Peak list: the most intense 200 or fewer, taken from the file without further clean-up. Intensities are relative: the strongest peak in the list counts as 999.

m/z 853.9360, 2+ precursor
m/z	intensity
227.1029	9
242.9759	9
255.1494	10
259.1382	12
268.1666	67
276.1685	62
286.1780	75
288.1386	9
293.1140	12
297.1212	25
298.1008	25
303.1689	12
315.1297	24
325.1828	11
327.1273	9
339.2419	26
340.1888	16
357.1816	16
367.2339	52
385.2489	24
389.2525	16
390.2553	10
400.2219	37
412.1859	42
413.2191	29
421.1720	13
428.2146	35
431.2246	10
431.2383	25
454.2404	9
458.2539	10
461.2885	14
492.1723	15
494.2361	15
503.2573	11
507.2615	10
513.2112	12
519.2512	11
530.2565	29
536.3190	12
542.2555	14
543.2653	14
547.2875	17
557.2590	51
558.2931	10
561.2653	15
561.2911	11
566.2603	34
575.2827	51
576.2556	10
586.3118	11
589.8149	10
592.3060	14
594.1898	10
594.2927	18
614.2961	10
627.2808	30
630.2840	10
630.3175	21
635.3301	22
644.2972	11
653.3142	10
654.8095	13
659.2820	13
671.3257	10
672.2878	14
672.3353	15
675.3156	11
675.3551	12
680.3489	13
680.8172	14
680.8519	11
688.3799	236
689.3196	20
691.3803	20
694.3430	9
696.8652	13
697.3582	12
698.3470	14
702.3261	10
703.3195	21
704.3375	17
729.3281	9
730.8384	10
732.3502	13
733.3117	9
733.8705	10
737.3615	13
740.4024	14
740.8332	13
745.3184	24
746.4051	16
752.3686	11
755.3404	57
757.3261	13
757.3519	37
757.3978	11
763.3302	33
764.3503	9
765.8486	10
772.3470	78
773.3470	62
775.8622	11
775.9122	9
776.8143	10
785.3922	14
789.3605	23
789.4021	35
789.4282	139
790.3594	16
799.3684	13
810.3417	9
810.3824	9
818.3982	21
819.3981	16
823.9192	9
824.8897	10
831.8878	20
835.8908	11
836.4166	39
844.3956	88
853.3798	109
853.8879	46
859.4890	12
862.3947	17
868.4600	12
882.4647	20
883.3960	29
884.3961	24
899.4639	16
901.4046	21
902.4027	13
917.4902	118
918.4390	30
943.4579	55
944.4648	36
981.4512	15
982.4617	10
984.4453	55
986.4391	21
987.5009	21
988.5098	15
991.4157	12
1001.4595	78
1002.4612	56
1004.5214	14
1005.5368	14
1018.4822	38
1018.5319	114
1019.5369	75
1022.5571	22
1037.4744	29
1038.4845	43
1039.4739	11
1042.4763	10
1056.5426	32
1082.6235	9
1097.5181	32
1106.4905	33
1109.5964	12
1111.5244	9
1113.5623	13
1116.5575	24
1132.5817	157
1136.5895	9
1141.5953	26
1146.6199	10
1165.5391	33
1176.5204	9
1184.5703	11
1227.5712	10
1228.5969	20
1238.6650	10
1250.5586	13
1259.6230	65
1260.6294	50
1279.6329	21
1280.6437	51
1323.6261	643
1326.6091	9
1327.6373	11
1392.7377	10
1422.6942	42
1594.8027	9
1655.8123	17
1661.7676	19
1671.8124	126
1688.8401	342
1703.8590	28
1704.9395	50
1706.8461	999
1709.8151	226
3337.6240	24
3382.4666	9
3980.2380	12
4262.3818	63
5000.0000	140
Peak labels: 259.1382 = y(2)-NH3; 268.1666 = internal AIT-H2O; 276.1685 = y(2); 286.1780 = internal AIT; 297.1212 = b(3)-H2O; 298.1008 = b(3)-NH3; 315.1297 = b(3); 389.2525 = y(3); 400.2219 = a(4); 413.2191 = internal PMAI; 428.2146 = b(4); 547.2875 = a(5); 575.2827 = b(5); 671.3257 = b(6)-H2O; 672.2878 = b(6)-NH3; 688.3799 = y(6); 689.3196 = b(6); 696.8652 = y(12)^2; 789.4282 = y(7); 899.4639 = y(8)-H2O; 901.4046 = b(8)-NH3; 902.4027 = b(8)-NH3+i; 917.4902 = y(8); 918.4390 = b(8); 1001.4595 = b(9)-H2O; 1002.4612 = b(9)-H2O+i; 1018.5319 = y(9); 1019.5369 = y(9)+i; 1132.5817 = y(10); 1279.6329 = y(11); 1392.7377 = y(12); 1706.8461 = parent
Candidate: QADLFNTQTPMAITR - firm
Modifications: none | Chemical formula: C73H119N21O24S | Theoretical neutral mass: 1705.8458 Da | Precursor mass error: +6.8 ppm | Cleavages seen: 9 of 14 | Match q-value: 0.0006 | Observed mass: 1705.857 Da

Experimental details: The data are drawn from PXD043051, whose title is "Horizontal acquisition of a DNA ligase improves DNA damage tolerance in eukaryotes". The sample comes from Adineta vaga. Sample conditions: material: whole animal soluble protein extract. The digest was prepared with trypsin. Spectra from timsTOF Pro.